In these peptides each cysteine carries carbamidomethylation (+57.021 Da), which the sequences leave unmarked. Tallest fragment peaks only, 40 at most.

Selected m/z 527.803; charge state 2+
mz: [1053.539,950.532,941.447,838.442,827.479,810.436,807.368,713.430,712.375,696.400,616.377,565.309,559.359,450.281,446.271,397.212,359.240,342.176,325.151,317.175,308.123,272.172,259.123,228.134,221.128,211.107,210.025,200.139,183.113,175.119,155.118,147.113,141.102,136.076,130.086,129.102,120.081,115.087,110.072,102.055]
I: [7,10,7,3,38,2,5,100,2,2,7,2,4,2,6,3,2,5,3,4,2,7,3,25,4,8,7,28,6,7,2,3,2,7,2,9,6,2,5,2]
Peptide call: NLNPGLSIAR
Confidence: 0.99
Close rivals: -
Modifications: none; Molecular formula: C45H79N15O14; Theoretical neutral mass: 1053.5931 Da; Matched intensity: 67%; Backbone bonds with an ion: 7 of 9; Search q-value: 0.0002; From protein: succinate dehydrogenase (ACA1_393590, L8H1N8); Protein positions: 334-343; Neutral mass: 1053.591 Da; Order not fixed by the main ion series: N1-L2, I8-A9
Fragment ions: 713.430: y7; 827.479: y8; 200.139: a2; 228.134: b2; 211.107: b2-NH3; 175.119: y1; 616.377: y6; 446.271: y4; 342.176: b3; 559.359: y5; 325.151: b3-NH3; 696.400: y7-NH3; 359.240: y3

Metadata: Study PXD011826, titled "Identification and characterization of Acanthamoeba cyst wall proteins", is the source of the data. Taxonomy: Acanthamoeba castellanii str. Neff. Recorded for this sample: strain: Neff; material: purified mature cyst walls. The proteins had been digested by trypsin.